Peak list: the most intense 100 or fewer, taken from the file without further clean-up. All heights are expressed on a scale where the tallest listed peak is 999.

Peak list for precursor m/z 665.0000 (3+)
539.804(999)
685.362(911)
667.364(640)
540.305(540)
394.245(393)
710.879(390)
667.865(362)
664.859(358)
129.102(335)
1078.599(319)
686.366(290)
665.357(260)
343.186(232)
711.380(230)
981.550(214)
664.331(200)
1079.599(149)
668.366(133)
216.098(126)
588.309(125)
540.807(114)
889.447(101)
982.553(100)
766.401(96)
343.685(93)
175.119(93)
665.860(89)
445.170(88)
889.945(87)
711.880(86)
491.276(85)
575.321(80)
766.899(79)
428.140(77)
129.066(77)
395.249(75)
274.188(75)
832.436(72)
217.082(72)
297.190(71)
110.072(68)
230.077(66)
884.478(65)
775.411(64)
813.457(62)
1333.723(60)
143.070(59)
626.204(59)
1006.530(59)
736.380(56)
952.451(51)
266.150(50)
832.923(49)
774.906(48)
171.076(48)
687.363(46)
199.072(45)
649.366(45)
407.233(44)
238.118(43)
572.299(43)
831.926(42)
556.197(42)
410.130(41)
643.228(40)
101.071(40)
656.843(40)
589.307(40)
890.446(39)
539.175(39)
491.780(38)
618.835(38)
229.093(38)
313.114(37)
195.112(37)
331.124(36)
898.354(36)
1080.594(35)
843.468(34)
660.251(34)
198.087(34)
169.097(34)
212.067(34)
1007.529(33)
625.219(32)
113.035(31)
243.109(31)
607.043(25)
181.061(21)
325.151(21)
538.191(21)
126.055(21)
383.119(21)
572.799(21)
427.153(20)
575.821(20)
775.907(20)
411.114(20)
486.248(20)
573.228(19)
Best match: TNN[Deamidated]NQSPSAPPAKPPSTQR
Certainty: 0.85
Elemental formula: C82H133N27O31
Calculated monoisotopic mass: 1991.9661 Da
Share of listed intensity explained: 76%
Bonds covered: 13 of 18
Taxon: Homo sapiens
Precursor neutral mass: 1991.978 Da
Residues the ladder does not order: T1-N2, P11-A12, P15-Q18
Assignments:
539.80  y10^2
685.36  y6
667.36  y13^2
540.31  y10^2 iso1
394.25  internal PPAK
710.88  y14^2
667.87  y13^2 iso1
1078.60  y10
686.37  y6 iso1
343.19  y6^2
711.38  y14^2 iso1
981.55  y9
1079.60  y10 iso1
668.37  y13^2 iso2
216.10  b2
588.31  y5
540.81  y10^2 iso2
889.45  y17^2
982.55  y9 iso1
766.40  y15-NH3^2
343.69  y6^2 iso1
175.12  y1
445.17  b4
889.95  y17^2 iso1
711.88  y14^2 iso2
491.28  y9^2
575.32  y11^2
766.90  y15-NH3^2 iso1
428.14  b4-NH3
395.25  internal PPAK iso1
297.19  internal PAK
230.08  internal NN[Deamidated]
775.41  y15^2 iso1
813.46  y7
1333.72  y13
266.15  internal APP
774.91  y15^2
687.36  y6 iso2
199.07  b2-NH3
407.23  y7^2
831.93  y16^2
556.20  b5-NH3
643.23  b6-NH3
101.07  imm. Q
589.31  y5 iso1
890.45  y17^2 iso2
491.78  y9^2 iso1
618.84  y12^2
313.11  b3-H2O
195.11  internal PP
331.12  b3
898.35  b9-NH3
1080.59  y10 iso2
660.25  b6
198.09  b2-H2O
169.10  internal AP
243.11  internal NQ
427.15  b4-H2O
575.82  y11^2 iso1
775.91  y15^2 iso2
573.23  b5

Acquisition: Biological source: Homo sapiens. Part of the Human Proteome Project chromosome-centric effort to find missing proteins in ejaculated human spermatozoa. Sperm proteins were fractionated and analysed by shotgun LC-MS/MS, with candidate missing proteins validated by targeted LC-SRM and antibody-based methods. Sample details: material: ejaculated spermatozoa. Fragmentation was carried out by HCD.